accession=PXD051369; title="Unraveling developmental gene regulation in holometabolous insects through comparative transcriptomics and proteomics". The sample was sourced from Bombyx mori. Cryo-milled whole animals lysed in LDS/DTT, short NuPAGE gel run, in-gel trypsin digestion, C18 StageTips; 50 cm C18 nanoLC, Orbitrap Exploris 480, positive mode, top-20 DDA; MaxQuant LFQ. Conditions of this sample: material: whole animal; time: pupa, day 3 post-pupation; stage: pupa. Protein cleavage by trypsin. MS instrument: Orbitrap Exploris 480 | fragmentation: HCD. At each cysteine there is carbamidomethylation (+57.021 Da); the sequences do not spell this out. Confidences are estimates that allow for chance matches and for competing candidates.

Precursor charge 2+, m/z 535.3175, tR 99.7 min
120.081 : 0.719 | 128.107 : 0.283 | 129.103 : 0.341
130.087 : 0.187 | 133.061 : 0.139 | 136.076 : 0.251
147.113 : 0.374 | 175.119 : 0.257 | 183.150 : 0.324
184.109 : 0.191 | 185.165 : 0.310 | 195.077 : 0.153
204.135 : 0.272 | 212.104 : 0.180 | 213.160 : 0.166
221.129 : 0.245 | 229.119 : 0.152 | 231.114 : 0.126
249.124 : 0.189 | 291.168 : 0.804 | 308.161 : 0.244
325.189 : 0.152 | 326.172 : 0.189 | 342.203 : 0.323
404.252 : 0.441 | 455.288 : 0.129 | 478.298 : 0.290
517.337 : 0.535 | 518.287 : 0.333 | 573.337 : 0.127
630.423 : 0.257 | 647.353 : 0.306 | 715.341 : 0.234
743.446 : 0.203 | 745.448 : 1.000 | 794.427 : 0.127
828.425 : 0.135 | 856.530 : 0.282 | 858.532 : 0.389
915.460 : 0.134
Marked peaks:
147.113 y1
204.135 y2
291.168 y3
404.252 y4
517.337 y5
630.423 y6
745.448 y7
858.532 y8
478.298 y9++
212.104 b2
325.189 b3
129.103 y1-H2O
130.087 y1-NH3
195.077 b2-NH3
308.161 b3-NH3
184.109 a2
229.119 internal LD
326.172 internal PLD
342.203 internal LDI
455.288 internal LDIL
Match: NPLDILISGK [0.99]
Calculated mass: 1068.6179 Da | Precursor mass error: +2.4 ppm | Matched intensity: 57% | Order taken from the database: none